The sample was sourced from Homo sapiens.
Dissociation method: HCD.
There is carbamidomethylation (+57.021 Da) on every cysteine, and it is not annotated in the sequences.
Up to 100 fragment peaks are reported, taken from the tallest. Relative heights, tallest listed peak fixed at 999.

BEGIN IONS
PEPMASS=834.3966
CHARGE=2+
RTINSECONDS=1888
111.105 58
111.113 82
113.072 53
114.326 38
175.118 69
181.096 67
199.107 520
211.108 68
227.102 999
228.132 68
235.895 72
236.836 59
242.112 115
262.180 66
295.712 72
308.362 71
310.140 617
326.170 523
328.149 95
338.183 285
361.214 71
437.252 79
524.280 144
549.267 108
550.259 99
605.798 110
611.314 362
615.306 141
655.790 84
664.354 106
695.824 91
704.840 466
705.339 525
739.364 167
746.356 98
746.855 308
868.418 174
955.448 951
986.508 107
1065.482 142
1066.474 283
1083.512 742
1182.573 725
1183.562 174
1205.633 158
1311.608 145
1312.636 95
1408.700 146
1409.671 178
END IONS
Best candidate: ASTPEVQSEQSSVRY (prob. 99%)
Calculated monoisotopic mass: 1666.7798 Da; Backbone bonds with an ion: 11 of 14; Species: Homo sapiens; Order not shown by the fragments: A1-T3, R14-Y15
Peak annotations: {"338.183": "y2", "437.252": "y3", "524.280": "y4", "611.314": "y5", "739.364": "y6", "868.418": "y7", "955.448": "y8", "1083.512": "y9", "1182.573": "y10", "1311.608": "y11", "704.840": "y12++", "1065.482": "y9-H2O", "1066.474": "y9-NH3", "695.824": "y12-H2O++", "746.356": "y13-H2O++", "746.855": "y13-NH3++", "242.112": "b3-H2O", "181.096": "TP-H2O internal", "199.107": "TP internal", "227.102": "PE internal", "310.140": "TPE-H2O internal", "326.170": "PEV internal", "328.149": "TPE internal", "705.339": "y12++ isotope"}